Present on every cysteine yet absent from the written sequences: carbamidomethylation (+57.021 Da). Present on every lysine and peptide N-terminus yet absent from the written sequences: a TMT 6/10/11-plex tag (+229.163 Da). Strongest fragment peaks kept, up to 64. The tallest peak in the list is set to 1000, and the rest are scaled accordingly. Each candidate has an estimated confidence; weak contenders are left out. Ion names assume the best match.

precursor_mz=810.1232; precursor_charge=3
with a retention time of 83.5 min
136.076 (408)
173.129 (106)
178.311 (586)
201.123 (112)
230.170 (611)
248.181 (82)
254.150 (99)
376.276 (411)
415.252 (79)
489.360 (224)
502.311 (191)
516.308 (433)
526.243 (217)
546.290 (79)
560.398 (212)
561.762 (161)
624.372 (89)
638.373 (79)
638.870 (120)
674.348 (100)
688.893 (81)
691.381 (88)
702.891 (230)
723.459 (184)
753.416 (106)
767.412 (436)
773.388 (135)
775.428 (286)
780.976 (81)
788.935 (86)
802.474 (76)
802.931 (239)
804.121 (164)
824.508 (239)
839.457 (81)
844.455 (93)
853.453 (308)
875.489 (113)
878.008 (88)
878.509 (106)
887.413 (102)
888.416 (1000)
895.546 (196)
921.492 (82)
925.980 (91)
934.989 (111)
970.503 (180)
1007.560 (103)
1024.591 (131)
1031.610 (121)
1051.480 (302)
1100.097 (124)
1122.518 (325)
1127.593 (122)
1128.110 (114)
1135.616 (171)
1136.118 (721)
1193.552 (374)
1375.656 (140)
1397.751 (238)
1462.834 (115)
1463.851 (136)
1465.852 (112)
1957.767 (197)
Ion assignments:
- y1+ +K, 376.276
- y2+ +L, 489.360
- y3+ +A, 560.398
- y4+ +Y, 723.459
- y5+ +T, 824.508
- y6+ +A, 895.546
- y7+ +E, 1024.591
- y10+ +PFE, 1397.751
- y11++ +K, 878.008
- y13++ +MQ, 1007.560
- b2+ +GQ, 415.252
- b3+ +M, 546.290
- b4+ +Q, 674.348
- b5+ +K, 1031.610
- b5++, 516.308
- b7++ +PF, 638.373
- b8++ +E, 702.891
- b9++ +E, 767.412
- b10++ +A, 802.931
- b11++ +T, 853.453
- b12++ +Y, 934.989
- b13++ +A, 970.503
- y8-H2O+, 1135.616
- b11-H2O++, 844.455
- b12-H2O++, 925.980
- precursor-H2O+++, 804.121
- immonium Y, 136.076
- cleaved tag, 230.170
- b7++ isotope, 638.870
- y11++ isotope, 878.509
Candidates, best first: {"GQMQKPFEEATYALK": "99%"}
PTMs: only the fixed ones; Elemental formula: C102[13C]12H181N22[15N]3O30S; Calculated monoisotopic mass: 2427.3441 Da; Cleavages seen: 12 of 14; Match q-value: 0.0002; Precursor neutral mass: 2427.348 Da

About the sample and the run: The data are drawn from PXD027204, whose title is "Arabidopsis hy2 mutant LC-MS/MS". Origin (species): Arabidopsis thaliana. Sample conditions: strain: Col-4; material: seedlings; genotype: wild type; medium: half-strength Murashige and Skoog, 1% sucrose, agar; fraction: 5. Enzyme: trypsin. Recorded with HCD fragmentation (instrument: Orbitrap Fusion Lumos).